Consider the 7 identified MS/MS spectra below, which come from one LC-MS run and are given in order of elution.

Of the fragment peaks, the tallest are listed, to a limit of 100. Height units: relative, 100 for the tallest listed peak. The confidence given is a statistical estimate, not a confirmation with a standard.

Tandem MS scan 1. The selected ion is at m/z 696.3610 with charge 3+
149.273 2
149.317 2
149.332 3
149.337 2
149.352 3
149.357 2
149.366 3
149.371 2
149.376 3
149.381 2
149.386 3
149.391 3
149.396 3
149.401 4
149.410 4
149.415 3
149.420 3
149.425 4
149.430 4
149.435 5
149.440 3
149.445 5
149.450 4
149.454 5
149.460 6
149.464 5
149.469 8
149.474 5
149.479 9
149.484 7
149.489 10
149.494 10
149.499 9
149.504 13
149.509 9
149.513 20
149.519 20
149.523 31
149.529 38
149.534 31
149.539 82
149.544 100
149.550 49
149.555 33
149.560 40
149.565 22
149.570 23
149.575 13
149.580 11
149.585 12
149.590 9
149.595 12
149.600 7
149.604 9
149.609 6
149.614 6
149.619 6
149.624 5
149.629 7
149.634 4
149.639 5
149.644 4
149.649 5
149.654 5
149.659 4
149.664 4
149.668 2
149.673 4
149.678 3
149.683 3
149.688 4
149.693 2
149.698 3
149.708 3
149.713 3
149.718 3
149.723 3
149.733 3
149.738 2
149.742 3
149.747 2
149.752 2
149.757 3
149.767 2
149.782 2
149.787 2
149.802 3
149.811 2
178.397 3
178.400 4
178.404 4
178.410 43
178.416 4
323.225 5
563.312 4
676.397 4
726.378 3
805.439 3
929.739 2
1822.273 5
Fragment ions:
- 563.312: b3
- 676.397: b4
- 726.378: y3
- 805.439: b5
Top hit: [TMTpro]-SNGLESQVNQC[Carbamidomethyl]DK[TMTpro] 90%
Precursor mass error: +0.1 ppm; Matched intensity: 1%

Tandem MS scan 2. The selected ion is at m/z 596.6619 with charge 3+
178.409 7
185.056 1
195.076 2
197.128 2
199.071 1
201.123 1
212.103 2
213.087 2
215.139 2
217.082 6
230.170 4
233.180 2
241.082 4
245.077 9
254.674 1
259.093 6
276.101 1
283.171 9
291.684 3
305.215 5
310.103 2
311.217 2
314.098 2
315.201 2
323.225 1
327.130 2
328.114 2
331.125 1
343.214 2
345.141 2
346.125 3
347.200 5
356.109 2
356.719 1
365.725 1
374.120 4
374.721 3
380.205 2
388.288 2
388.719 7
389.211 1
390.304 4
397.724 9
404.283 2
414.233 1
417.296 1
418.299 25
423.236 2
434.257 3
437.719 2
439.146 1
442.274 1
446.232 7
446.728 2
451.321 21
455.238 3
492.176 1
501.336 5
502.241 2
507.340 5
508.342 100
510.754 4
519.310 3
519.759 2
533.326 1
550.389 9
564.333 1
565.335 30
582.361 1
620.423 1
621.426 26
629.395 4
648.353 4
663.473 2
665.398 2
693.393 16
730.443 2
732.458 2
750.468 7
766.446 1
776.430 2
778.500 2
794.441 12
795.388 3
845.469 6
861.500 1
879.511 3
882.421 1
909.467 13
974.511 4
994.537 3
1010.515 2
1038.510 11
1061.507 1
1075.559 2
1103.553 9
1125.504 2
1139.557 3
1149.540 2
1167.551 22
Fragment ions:
- 199.071: TD-18 internal
- 217.082: TD internal
- 241.082: EE-18 internal
- 245.077: DE internal
- 254.674: y2^2
- 259.093: EE internal
- 276.101: M[Oxidation]Q internal
- 305.215: cleaved tag
- 311.217: y3^2
- 327.130: QTD-18 internal
- 328.114: TDE-18 internal
- 345.141: QTD internal
- 346.125: TDE internal
- 356.109: DEE-18 internal
- 374.120: DEE internal
- 390.304: a1
- 418.299: b1
- 451.321: y1
- 492.176: M[Oxidation]QTD internal
- 501.336: b2-64
- 508.342: y2
- 565.335: b2
- 621.426: y3
- 629.395: b3-64
- 665.398: a3
- 693.393: b3
- 730.443: b4-64
- 732.458: y4-18
- 750.468: y4
- 766.446: a4
- 776.430: b4-18
- 794.441: b4
- 845.469: b5-64
- 861.500: y5-18
- 879.511: y5
- 909.467: b5
- 974.511: b6-64
- 994.537: y6
- 1010.515: a6
- 1038.510: b6
- 1103.553: b7-64
- 1139.557: a7
- 1149.540: b7-18
- 1167.551: b7
Top hit: [TMTpro]-IM[Oxidation]QTDEEIGK[TMTpro] 99%
Precursor mass error: +0.4 ppm; Matched intensity: 72%; Source protein: Dr1-associated corepressor (DRAP1, Q14919)

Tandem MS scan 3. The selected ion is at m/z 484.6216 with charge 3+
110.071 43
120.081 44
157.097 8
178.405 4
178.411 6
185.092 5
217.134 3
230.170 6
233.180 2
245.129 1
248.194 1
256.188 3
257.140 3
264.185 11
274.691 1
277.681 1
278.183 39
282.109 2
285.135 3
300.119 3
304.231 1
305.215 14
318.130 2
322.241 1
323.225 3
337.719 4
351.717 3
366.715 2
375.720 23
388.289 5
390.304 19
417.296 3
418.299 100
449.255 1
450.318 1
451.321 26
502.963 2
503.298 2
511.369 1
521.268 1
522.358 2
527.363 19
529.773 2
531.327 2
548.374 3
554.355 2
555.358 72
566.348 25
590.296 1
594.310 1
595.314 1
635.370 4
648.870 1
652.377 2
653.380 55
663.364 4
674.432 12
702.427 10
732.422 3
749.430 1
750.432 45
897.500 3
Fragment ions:
- 110.071: imm. H
- 120.081: imm. F
- 157.097: PS-28 internal
- 185.092: PS internal
- 217.134: FP-28 internal
- 245.129: FP internal
- 257.140: HF-28 internal
- 278.183: b2^2
- 282.109: PSD-18 internal
- 285.135: HF internal
- 300.119: PSD internal
- 305.215: cleaved tag
- 351.717: b3^2
- 366.715: y4-18^2
- 375.720: y4^2
- 390.304: a1
- 418.299: b1
- 449.255: y5^2
- 451.321: y1
- 527.363: a2
- 555.358: b2
- 566.348: y2
- 635.370: y3-18
- 653.380: y3
- 674.432: a3
- 702.427: b3
- 732.422: y4-18
- 750.432: y4
- 897.500: y5
Top hit: [TMTpro]-IHFPSDK[TMTpro] 99%
Precursor mass error: +0.0 ppm; Matched intensity: 88%; Source protein: Kunitz-type protease inhibitor 1 (SPINT1, O43278)

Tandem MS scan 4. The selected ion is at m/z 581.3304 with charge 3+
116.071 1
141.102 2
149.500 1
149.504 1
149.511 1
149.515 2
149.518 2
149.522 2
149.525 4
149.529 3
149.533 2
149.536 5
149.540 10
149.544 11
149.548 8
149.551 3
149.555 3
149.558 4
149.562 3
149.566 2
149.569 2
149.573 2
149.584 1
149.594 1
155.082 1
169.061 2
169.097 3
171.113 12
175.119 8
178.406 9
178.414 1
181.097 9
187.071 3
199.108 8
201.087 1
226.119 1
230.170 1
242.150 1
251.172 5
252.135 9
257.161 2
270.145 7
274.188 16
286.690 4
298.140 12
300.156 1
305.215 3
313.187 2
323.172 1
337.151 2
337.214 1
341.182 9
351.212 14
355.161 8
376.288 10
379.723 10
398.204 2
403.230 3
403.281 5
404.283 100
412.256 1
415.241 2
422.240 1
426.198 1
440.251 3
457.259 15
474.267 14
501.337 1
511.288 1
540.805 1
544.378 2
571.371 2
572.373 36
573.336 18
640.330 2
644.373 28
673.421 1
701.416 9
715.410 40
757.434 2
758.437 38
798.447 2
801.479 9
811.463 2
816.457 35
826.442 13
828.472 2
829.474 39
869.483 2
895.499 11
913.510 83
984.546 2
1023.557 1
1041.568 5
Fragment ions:
- 141.102: PA-28 internal
- 169.061: EG-18 internal
- 169.097: PA internal
- 171.113: AV internal
- 175.119: y1
- 181.097: PT-18 internal
- 187.071: EG internal
- 199.108: PT internal
- 201.087: AE internal
- 226.119: GAP internal
- 242.150: AAV internal
- 252.135: APT-18 internal
- 257.161: y2-17
- 270.145: APT internal
- 274.188: y2
- 298.140: PAE internal
- 300.156: VAE internal
- 305.215: cleaved tag
- 313.187: AAVA internal
- 341.182: APTA internal
- 355.161: PAEG internal
- 376.288: a1
- 403.230: y3
- 404.283: b1
- 426.198: PAEGA internal
- 440.251: PTAAV internal
- 457.259: y9^2
- 474.267: y4
- 501.337: b2
- 511.288: PTAAVA internal
- 544.378: a3
- 572.373: b3
- 573.336: y5
- 644.373: y6
- 673.421: a4
- 701.416: b4
- 715.410: y7
- 758.437: b5
- 798.447: y8-18
- 801.479: a6
- 811.463: b6-18
- 816.457: y8
- 829.474: b6
- 895.499: y9-18
- 913.510: y9
- 984.546: y10
- 1023.557: y11-18
- 1041.568: y11
Top hit: [TMTpro]-VPAEGAPTAAVAEVR 99%
Precursor mass error: -0.1 ppm; Matched intensity: 80%; Source protein: RNA polymerase II subunit A C-terminal domain phosphatase (CTDP1, Q9Y5B0)

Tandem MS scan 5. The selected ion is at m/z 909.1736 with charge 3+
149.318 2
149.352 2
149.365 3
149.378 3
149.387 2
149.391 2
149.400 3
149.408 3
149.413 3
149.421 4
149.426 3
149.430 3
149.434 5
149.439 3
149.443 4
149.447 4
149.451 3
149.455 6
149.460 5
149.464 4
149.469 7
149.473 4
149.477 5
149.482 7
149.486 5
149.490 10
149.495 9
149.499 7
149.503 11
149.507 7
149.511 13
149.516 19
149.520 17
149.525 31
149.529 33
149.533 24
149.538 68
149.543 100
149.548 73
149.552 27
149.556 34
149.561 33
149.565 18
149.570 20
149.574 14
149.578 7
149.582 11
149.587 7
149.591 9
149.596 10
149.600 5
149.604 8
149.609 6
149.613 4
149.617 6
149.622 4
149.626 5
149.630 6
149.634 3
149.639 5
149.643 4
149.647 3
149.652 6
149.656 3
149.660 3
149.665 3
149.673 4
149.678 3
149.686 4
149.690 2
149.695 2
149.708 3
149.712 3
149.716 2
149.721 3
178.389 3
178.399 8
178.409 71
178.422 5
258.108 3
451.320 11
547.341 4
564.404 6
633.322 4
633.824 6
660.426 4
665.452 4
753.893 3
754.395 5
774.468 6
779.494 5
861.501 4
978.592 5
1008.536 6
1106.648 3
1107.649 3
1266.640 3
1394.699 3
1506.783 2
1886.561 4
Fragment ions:
- 451.320: y1
- 547.341: b2
- 564.404: y2
- 660.426: b3
- 665.452: y3
- 774.468: b4
- 779.494: y4
- 861.501: b5
- 978.592: y6
- 1008.536: b6
- 1106.648: y7
- 1107.649: y7 13C
- 1506.783: b10
Top hit: [TMTpro]-LELNSM[Oxidation]QEQLIQAQNTLK[TMTpro] 90%
Precursor mass error: +0.5 ppm; Matched intensity: 6%; Source protein: Early endosome antigen 1 (EEA1, Q15075)

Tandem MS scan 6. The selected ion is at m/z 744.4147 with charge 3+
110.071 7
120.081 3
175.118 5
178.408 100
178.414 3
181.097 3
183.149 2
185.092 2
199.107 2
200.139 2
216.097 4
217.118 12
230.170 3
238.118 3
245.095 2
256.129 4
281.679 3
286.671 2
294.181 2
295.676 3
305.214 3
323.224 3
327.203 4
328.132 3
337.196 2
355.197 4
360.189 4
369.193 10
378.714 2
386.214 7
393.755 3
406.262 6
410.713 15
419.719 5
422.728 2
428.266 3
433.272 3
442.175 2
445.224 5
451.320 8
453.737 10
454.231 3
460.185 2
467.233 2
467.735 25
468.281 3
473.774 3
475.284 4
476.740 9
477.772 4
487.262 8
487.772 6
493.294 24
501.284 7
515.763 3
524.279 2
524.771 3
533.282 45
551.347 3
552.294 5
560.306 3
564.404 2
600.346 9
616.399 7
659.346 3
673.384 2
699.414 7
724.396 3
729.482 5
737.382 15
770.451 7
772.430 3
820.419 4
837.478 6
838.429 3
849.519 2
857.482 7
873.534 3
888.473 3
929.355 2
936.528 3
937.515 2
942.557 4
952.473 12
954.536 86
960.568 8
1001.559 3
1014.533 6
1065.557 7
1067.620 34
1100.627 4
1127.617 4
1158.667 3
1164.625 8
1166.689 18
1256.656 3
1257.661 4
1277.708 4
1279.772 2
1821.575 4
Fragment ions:
- 175.118: y1
- 238.118: PSA-18 internal
- 256.129: PSA internal
- 305.214: cleaved tag
- 327.203: NLV internal
- 355.197: PSAV internal
- 386.214: y3
- 406.262: b1
- 460.185: PM[Oxidation]TN internal
- 468.281: PSAVL internal
- 475.284: b2-18
- 477.772: y9^2
- 487.262: y4
- 493.294: b2
- 600.346: y5
- 673.384: b4-64
- 699.414: y6
- 737.382: b4
- 770.451: y7
- 820.419: b5-18
- 838.429: b5
- 857.482: y8
- 888.473: b6-64
- 936.528: y9-18
- 937.515: y9-17
- 952.473: b6
- 954.536: y9
- 1001.559: b7-64
- 1065.557: b7
- 1067.620: y10
- 1100.627: b8-64
- 1164.625: b8
- 1166.689: y11
- 1277.708: b9
- 1279.772: y12
Top hit: [TMTpro]-TSPM[Oxidation]TNLVLPSAVLTPNR 99%
Precursor mass error: -4.2 ppm; Matched intensity: 43%; Source protein: WD repeat, SAM and U-box domain-containing protein 1 (WDSUB1, Q8N9V3)

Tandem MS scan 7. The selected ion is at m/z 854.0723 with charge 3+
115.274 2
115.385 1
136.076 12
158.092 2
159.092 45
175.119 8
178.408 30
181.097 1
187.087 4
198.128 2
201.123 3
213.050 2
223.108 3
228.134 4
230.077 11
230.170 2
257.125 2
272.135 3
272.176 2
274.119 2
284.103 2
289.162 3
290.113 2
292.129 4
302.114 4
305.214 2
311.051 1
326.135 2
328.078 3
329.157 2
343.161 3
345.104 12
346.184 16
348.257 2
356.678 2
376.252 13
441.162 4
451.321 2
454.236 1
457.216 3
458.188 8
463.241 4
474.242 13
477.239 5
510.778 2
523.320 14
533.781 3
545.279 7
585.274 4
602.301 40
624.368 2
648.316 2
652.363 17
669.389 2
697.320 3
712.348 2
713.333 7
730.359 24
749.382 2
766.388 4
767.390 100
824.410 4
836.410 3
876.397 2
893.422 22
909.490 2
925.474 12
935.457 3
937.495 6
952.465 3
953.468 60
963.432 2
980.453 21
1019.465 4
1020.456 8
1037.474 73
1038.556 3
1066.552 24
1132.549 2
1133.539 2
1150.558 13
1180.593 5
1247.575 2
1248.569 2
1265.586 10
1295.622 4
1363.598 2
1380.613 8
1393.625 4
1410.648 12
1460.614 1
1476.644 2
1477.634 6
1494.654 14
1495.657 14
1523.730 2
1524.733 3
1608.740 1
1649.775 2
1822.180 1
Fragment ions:
- 136.076: imm. Y
- 158.092: y1-17
- 159.092: imm. W
- 175.119: y1
- 228.134: LN internal
- 230.077: ND internal
- 257.125: QGA internal
- 272.135: y2-17
- 274.119: DW-28 internal
- 289.162: y2
- 292.129: YQ internal
- 302.114: DW internal
- 305.214: cleaved tag
- 329.157: y3-17
- 343.161: LND internal
- 345.104: NDD internal
- 346.184: y3
- 348.257: a1
- 376.252: b1
- 457.216: y4-17
- 458.188: LNDD internal
- 474.242: y4
- 523.320: b2
- 545.279: y5
- 585.274: y6-17
- 602.301: y6
- 624.368: a3
- 652.363: b3
- 713.333: y7-17
- 730.359: y7
- 749.382: b4-18
- 767.390: b4
- 876.397: y8-17
- 893.422: y8
- 925.474: a5
- 935.457: b5-18
- 953.468: b5
- 963.432: y9-17
- 980.453: y9
- 1020.456: y10-17
- 1037.474: y10
- 1038.556: a6
- 1066.552: b6
- 1132.549: y11-18
- 1133.539: y11-17
- 1150.558: y11
- 1180.593: b7
- 1247.575: y12-18
- 1248.569: y12-17
- 1265.586: y12
- 1295.622: b8
- 1363.598: y13-17
- 1380.613: y13
- 1393.625: b9-17
- 1410.648: b9
- 1476.644: y14-18
- 1477.634: y14-17
- 1494.654: y14
- 1495.657: y14 13C
- 1523.730: b10
- 1524.733: b10 13C
- 1649.775: b12-18
Top hit: [TMTpro]-AFEDWLNDDLGSYQGAQGNR 99%
Precursor mass error: -0.0 ppm; Matched intensity: 86%; Source protein: ADP-ribosylation factor GTPase-activating protein 1 (ARFGAP1, Q8N6T3)

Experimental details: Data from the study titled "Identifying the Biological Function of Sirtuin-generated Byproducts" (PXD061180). The specimen is from Homo sapiens. The sample: strain: HCT116; material: cell lysate; extract: soluble fraction after 48-58 °C heat gradient; multiplexed treatments: water control, O-acetyl-ADP-ribose, ADP-ribose, nicotinamide, NAD, AMP (1 mM each). The enzyme used for digestion was trypsin. These are HCD spectra acquired on Orbitrap Fusion Lumos.